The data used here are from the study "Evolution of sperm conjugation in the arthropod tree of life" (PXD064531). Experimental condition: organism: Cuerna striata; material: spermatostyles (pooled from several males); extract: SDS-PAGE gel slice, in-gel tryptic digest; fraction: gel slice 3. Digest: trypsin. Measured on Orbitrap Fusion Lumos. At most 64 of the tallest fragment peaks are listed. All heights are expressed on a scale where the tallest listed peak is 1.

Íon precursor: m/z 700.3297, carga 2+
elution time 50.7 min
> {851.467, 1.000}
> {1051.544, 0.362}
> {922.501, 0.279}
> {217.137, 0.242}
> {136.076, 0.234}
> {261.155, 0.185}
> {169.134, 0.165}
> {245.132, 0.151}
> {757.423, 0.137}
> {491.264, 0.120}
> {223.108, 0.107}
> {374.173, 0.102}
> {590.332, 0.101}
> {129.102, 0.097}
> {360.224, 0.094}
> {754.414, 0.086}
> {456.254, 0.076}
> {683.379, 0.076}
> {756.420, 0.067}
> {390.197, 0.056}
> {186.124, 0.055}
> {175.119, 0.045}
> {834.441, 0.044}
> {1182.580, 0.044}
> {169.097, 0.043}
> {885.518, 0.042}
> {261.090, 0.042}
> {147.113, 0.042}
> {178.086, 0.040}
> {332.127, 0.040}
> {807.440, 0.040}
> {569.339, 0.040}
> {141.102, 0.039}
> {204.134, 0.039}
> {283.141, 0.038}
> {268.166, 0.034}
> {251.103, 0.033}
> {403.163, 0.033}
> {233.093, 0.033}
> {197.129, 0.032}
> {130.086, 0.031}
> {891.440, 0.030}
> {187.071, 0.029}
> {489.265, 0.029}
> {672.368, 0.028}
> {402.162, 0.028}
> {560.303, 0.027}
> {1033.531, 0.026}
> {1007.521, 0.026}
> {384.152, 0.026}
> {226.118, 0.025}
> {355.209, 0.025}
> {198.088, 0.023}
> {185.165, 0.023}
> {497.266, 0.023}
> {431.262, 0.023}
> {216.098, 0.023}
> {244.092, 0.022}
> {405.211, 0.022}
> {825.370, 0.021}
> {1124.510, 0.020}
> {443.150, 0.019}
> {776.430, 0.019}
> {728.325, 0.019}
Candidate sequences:
- YSGGGSDSVVMVGK[Carbamidomethyl]	0.10
- YSGGGSDSVVM[Carbamidomethyl]VGK	0.10
Marked peaks for the leading candidate: Y immonium at 136.076 | y2 at 261.155 | y4 at 491.264 | a2 at 223.108 | y5 at 590.332 | y3 at 360.224 | y1-H2O at 186.124 | y1 at 204.134 | b2 at 251.103 | b2-H2O at 233.093 | y6-NH3 at 672.368 | y7 at 776.430